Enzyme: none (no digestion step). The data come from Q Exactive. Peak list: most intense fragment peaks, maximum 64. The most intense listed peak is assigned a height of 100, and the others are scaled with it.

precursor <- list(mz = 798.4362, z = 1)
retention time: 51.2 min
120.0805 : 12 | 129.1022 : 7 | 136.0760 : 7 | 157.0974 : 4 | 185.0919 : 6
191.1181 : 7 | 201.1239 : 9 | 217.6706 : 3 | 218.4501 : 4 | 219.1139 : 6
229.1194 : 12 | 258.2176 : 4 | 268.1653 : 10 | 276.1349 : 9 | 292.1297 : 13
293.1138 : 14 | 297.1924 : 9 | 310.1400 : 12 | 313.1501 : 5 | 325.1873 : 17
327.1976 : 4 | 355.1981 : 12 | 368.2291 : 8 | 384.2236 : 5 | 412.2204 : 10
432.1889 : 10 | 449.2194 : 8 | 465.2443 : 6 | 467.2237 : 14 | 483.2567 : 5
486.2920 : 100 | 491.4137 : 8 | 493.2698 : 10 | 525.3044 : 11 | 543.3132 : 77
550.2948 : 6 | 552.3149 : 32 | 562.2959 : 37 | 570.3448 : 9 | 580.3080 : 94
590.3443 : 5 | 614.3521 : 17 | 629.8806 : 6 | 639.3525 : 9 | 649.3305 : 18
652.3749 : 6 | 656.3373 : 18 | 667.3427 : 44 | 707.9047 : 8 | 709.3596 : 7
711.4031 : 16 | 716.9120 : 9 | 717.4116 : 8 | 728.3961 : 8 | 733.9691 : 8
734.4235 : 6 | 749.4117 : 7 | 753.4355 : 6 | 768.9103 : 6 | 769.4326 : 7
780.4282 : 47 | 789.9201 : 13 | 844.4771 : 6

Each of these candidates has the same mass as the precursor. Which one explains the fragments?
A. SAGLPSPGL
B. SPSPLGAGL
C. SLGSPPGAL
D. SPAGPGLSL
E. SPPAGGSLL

Best fit: D
Matched b and y ions per candidate: 2 for A, 4 for B, 3 for C, 9 for D and 5 for E.

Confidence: very strong, 99%
Peak annotations:
157.10 → a2
185.09 → b2
201.12 → y2-H2O
268.17 → internal PGL
313.15 → b4
325.19 → internal GPGL
355.20 → internal PGLS
467.22 → b6
486.29 → y5
525.30 → y6-H2O
543.31 → y6
552.31 → a7
562.30 → b7-H2O
580.31 → b7
614.35 → y7
649.33 → b8-H2O
667.34 → b8
711.40 → y8
780.43 → prec-H2O